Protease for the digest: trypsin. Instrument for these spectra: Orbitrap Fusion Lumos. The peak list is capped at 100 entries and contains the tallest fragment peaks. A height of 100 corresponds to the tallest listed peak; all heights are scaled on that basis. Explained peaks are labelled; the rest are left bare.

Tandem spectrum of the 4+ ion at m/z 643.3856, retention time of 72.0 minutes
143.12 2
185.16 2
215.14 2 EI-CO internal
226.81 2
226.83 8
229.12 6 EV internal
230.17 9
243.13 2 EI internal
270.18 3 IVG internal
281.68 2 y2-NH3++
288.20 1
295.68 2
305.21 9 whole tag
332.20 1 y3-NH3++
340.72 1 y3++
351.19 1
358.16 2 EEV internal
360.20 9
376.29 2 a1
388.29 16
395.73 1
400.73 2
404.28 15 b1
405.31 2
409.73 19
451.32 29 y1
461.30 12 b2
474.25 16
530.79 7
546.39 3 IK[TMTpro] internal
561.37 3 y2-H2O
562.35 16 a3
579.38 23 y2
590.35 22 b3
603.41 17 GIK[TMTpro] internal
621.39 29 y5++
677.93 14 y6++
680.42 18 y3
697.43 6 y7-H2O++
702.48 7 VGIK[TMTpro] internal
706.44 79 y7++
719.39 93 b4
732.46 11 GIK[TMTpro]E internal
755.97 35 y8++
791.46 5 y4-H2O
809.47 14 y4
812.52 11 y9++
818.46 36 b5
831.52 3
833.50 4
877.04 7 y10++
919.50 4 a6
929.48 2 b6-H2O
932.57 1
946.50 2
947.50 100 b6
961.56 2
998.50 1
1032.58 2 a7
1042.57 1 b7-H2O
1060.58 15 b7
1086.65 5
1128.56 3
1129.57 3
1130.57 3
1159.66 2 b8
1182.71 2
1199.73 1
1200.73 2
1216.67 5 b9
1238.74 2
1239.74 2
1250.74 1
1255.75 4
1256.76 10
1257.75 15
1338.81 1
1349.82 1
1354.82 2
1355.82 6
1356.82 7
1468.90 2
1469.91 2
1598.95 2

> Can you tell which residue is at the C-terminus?
Lysine, written K.

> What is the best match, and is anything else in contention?
[TMTpro]-VGEEVEIVGIK[TMTpro]ETQK[TMTpro] (near certain, 99%)